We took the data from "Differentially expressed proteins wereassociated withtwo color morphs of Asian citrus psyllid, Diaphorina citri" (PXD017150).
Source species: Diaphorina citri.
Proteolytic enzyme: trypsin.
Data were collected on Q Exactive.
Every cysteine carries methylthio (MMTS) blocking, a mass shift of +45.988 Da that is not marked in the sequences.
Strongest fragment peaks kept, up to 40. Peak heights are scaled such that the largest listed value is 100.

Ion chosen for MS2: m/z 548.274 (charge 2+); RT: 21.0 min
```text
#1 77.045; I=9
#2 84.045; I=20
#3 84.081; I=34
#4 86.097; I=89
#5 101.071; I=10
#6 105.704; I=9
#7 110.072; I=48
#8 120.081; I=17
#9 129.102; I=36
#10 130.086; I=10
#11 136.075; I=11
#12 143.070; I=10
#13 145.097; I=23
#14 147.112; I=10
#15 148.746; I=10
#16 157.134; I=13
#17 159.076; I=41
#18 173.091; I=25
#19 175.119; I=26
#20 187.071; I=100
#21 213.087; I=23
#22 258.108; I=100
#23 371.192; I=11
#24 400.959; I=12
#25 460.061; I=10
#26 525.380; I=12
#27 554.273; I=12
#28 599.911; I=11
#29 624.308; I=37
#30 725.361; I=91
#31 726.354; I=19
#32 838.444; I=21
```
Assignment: DAAITSGYAAR (99%)
Mods: none
Calculated mass: 1094.5356 Da
Share of listed intensity explained: 58%
Bonds covered: 5 of 10
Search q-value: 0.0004
Source protein: Probable ATP-dependent RNA helicase ddx17 (LOC103516307, A0A3Q0JCT4)
Species: Diaphorina citri
Matched peaks:
187.071: b2
258.108: b3
725.361: y7
86.097: imm(L/I)
159.076: a2
624.308: y6
175.119: y1
838.444: y8
136.075: imm(Y)
371.192: b4